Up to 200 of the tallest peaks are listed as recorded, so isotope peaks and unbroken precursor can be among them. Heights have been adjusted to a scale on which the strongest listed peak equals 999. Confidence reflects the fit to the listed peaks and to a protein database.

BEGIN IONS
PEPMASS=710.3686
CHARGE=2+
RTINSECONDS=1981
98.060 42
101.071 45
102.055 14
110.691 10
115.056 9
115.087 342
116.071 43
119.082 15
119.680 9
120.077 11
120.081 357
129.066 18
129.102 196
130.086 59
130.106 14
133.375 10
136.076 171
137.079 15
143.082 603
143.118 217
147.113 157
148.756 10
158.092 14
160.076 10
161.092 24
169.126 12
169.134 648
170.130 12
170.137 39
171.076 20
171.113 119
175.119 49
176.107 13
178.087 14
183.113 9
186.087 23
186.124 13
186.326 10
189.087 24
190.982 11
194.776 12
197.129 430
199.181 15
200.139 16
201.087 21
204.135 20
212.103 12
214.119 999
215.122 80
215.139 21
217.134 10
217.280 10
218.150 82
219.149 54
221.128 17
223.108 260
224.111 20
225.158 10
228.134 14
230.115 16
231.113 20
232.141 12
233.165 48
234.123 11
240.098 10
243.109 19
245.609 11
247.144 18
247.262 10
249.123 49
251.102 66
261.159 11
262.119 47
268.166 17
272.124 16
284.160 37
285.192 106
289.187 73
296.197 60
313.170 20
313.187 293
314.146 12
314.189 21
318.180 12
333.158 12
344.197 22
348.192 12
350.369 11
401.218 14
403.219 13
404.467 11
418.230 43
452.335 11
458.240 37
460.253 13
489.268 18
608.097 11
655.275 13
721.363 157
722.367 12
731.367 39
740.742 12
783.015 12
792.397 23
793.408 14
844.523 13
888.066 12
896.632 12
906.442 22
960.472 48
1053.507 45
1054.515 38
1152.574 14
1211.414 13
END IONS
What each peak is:
mz,ion
101.071,imm(Q)
102.055,imm(E)
115.087,a1+
120.081,imm(F)
129.066,internal GA
129.102,y1-H2O+
130.086,y1-NH3+
130.106,y1-H2O+ isotope
143.082,b1+
143.118,internal AV-CO
147.113,y1+
158.092,internal QG-CO
171.113,internal AV
186.087,internal QG
186.124,a2+
200.139,y2-H2O+
201.087,internal AE
212.103,internal TQ-H2O
214.119,b2+
215.122,b2+ isotope
218.150,y2+
219.149,internal VF-CO
221.128,internal FT-CO
230.115,internal TQ
231.113,internal FT-H2O
243.109,internal GAN
247.144,internal VF
249.123,internal FT
272.124,internal AEA
285.192,a3+
289.187,y3+
313.187,b3+
314.146,internal GANA
314.189,b3+ isotope
318.180,internal AVF
348.192,internal VFT
418.230,y4+
460.253,b4+
489.268,y5+
731.367,y8+
960.472,y10+
Best match: [Carbamyl]-VAVFTQGANAEAAK
Certainty: good, 90%
PTMs: carbamylation on the N-terminus
Formula: C61H98N18O21
Precursor error: +5.1 ppm
Cleavages seen: 10 of 13
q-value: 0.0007
Protein match: Large ribosomal subunit protein uL1 (rplA, A0A191W0Z2)
Residues: 75-88
Measured neutral mass: 1418.723 Da
Order not shown by the fragments: T5-Q6, G7-N9

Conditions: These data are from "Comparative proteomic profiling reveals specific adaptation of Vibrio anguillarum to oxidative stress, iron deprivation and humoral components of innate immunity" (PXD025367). Sample species: Vibrio anguillarum. Digestion: trypsin. The peptide ions were fragmented by HCD; the mass spectrometer was Q Exactive.